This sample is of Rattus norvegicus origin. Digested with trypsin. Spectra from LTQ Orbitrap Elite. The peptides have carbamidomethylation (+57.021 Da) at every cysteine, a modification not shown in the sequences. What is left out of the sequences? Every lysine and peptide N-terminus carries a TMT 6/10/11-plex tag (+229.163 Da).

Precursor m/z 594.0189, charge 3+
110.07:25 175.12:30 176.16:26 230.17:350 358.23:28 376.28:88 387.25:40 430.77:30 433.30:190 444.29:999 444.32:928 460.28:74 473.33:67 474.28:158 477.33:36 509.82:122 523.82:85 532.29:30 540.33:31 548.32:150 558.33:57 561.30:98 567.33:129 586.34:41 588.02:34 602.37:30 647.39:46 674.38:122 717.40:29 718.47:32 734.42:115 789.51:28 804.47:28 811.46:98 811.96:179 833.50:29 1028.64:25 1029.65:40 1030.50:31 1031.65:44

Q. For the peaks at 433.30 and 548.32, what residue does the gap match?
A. The gap amounts to 115.02; the matching residue is aspartate (D) at residue mass 115.03.

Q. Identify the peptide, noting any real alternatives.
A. KGESSVSVDGK (confidence 0.99)

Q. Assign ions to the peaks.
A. intact tag 230.17; y1 376.28; b3^2 387.25; b4^2 430.77; y2 433.30; b5^2 474.28; b6^2 523.82; y3 548.32; b7-18^2 558.33; b7^2 567.33; precursor-18^3 588.02; y4 647.39; b9^2 674.38; y5-17 717.40; y5 734.42

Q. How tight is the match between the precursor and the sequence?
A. That is an error of +0.1 ppm, since the calculated m/z is 594.0188.